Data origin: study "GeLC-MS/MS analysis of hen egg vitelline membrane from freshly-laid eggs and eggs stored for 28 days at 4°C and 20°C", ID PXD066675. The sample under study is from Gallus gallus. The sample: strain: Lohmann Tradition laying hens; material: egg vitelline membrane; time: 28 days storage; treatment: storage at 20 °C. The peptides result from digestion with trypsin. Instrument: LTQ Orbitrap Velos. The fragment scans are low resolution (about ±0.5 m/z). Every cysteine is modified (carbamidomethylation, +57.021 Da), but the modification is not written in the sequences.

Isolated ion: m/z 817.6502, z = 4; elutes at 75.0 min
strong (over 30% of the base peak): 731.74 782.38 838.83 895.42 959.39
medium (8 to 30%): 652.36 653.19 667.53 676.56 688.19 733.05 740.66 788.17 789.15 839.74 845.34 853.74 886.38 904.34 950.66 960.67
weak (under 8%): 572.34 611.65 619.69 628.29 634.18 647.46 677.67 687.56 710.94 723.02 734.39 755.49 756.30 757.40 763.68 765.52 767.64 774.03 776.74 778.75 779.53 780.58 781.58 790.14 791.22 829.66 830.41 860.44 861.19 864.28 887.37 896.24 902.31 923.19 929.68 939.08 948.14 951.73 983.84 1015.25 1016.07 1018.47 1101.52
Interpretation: ADLHVDM[Oxidation]GPDGNLQLLTSACRPTVQAQSTR 90%
PTMs: oxidation on M7
Theoretical neutral mass: 3266.5772 Da
Matched intensity: 52%
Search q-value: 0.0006
Measured neutral mass: 3266.572 Da
Fragment ions:
652.36	y11 2+
676.56	b13 2+
688.19	y12 2+
740.66	b14 2+
782.38	y14 2+
838.83	y15 2+
853.74	b16 2+
895.42	y16 2+
904.34	b17 2+
959.39	y17 2+